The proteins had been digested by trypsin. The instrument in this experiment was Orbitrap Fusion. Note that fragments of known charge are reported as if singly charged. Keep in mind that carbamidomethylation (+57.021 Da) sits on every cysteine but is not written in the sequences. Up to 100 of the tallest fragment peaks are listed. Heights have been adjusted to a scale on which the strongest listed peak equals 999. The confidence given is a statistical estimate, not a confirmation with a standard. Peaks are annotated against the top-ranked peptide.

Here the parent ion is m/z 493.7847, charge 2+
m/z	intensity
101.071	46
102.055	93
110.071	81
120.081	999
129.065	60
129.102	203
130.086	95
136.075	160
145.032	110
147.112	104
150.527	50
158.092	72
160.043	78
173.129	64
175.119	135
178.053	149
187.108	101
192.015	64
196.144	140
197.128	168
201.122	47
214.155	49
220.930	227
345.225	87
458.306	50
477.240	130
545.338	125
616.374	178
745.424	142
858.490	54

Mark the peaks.
  175.119 y1 +R
  345.225 y3 +GL
  458.306 y4 +L
  545.338 y5 +S
  616.374 y6 +A
  745.424 y7 +E
  858.490 y8 +L
  158.092 y1-NH3
  101.071 a1
  214.155 a2
  102.055 E immonium

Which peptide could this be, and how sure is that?
QLEASLGLR
Certainty: confident, 99%

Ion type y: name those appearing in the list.
y1, y3, y4, y5, y6, y7 and y8.

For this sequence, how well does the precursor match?
m/z calculated: 493.7851. Resulting error: -0.8 ppm.